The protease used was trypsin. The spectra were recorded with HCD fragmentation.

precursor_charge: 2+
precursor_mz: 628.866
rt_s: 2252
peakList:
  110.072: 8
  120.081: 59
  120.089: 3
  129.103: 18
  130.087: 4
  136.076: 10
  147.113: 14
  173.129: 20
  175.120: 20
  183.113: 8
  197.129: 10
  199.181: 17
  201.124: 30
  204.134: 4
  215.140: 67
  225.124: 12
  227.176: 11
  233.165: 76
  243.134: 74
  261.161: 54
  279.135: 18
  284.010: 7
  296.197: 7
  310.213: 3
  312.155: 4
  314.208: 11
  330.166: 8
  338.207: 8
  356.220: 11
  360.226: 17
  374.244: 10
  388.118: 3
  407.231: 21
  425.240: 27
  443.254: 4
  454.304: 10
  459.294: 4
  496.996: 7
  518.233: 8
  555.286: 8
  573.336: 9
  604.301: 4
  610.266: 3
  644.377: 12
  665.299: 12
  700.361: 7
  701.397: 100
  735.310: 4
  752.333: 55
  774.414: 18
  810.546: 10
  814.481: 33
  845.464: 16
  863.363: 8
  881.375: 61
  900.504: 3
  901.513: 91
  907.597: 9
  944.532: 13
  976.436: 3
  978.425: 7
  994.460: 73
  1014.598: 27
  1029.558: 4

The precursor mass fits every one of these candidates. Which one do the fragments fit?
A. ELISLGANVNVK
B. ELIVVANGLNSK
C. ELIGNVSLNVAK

Option: A; peptide: ELISLGANVNVK. b and y ions matched in the spectrum: 12 for A, 5 for B and 5 for C.

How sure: very high
Peaks accounted for: 129.103 -> y1-H2O | 130.087 -> y1-NH3 | 147.113 -> y1 | 215.140 -> a2 | 225.124 -> b2-H2O | 243.134 -> b2 | 296.197 -> int LIS-H2O | 314.208 -> int LIS | 338.207 -> b3-H2O | 356.220 -> b3 | 360.226 -> y3 | 425.240 -> b4-H2O | 443.254 -> b4 | 459.294 -> y4 | 573.336 -> y5 | 644.377 -> y6 | 701.397 -> y7 | 814.481 -> y8 | 901.513 -> y9 | 1014.598 -> y10